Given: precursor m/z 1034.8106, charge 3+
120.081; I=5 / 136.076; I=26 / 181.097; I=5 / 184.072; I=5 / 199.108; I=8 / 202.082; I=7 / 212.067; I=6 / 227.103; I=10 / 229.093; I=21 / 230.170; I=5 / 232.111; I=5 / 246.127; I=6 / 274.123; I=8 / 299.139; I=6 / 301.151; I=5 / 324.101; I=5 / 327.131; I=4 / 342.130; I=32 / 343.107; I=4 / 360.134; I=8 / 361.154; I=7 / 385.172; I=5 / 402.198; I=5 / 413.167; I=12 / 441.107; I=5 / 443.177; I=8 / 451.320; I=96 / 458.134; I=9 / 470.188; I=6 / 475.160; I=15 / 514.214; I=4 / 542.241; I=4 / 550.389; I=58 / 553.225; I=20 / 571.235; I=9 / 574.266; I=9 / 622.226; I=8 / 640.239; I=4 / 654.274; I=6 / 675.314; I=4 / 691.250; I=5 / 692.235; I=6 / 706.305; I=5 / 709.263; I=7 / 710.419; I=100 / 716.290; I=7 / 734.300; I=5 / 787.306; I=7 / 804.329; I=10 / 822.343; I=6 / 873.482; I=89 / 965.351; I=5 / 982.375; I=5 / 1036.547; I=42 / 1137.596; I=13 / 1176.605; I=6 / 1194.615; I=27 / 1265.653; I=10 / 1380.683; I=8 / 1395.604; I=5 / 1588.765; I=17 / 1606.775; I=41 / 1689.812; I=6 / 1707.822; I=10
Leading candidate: NNMDFSIC(cam)ISNVTPEDAGTYYC(cam)VK(tmtpro), probability 99%
PTMs: carbamidomethylation on C8, carbamidomethylation on C22 and a TMTpro tag on K24
Chemical formula: C127[13C]7H205N31[15N]2O45S3
Annotation:
451.32  y1 +K(tmtpro)
550.39  y2 +V
710.42  y3 +C(cam)
873.48  y4 +Y
1036.55  y5 +Y
1137.60  y6 +T
1194.62  y7 +G
1265.65  y8 +A
1380.68  y9 +D
1606.78  y11 +PE
1707.82  y12 +T
229.09  b2 +NN
360.13  b3 +M
475.16  b4 +D
622.23  b5 +F
709.26  b6 +S
822.34  b7 +I
982.38  b8 +C(cam)
1395.60  b12
1176.61  y7-H2O
1588.77  y11-H2O
1689.81  y12-H2O
212.07  b2-NH3
343.11  b3-NH3
458.13  b4-NH3
691.25  b6-H2O
692.24  b6-NH3
804.33  b7-H2O
965.35  b8-NH3
181.10  int. TP-H2O
184.07  int. SN-H2O
199.11  int. TP
202.08  int. SN
227.10  int. PE
246.13  int. IC(cam)-CO
274.12  int. IC(cam)
299.14  int. YY-CO
301.15  int. SNV
324.10  int. YC(cam)
327.13  int. YY
342.13  int. PED
361.15  int. SIC(cam)
402.20  int. SNVT
413.17  int. PEDA
443.18  int. TPED
470.19  int. PEDAG
571.24  int. PEDAGT
120.08  imm F
136.08  imm Y

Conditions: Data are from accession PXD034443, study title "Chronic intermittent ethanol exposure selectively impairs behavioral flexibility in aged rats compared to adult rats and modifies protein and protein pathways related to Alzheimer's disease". The biological material was derived from Rattus norvegicus. Conditions of this sample: material: hippocampus; time: young adult (8 weeks old at start); tmt mix: ethanol gavage and water gavage rats; fraction: 19. The proteins had been digested by trypsin. Acquisition was done on Q Exactive HF.